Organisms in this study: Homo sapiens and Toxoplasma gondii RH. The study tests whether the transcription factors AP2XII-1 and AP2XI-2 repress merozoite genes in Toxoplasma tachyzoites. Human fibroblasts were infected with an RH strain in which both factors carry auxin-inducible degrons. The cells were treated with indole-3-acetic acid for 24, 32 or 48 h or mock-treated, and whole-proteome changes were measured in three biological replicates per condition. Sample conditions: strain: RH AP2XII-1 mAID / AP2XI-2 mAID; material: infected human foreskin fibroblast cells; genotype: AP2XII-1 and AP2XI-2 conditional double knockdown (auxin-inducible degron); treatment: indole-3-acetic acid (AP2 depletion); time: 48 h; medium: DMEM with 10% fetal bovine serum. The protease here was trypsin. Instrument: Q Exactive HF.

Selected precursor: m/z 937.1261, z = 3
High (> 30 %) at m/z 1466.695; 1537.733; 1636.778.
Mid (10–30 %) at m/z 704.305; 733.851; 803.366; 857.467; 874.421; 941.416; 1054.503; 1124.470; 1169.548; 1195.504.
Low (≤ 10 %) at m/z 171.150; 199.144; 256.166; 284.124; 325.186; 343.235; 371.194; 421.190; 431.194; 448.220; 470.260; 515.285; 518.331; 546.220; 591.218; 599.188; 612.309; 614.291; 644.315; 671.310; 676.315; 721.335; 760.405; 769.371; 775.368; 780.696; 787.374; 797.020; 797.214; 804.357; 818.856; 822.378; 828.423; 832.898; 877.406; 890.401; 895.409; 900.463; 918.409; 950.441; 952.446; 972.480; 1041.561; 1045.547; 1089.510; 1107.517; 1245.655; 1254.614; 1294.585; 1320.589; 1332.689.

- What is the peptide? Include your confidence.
  VVGVDPGEFC[+57.0215]IVAPDTVIHC[+57.0215]EGDPVK
Confidence: secure
Competing matches: none close

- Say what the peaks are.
  - y3, 343.235
- y5, 515.285
- y7, 804.357
- y8, 941.416
- y9, 1054.503
- y11, 1254.614
- y13, 1466.695
- y13++, 733.851
- y14, 1537.733
- y14++, 769.371
- b2, 199.144
- b3, 256.166
- b5, 470.260
- y12-H2O++, 676.315
- a2, 171.150
- internal-PGE, 284.124
- internal-VGVD, 371.194
- internal-FC[+57.0215]I, 421.190
- internal-PGEF, 431.194
- internal-PGEFC[+57.0215]I, 704.305

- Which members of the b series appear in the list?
  b2, b3 and b5.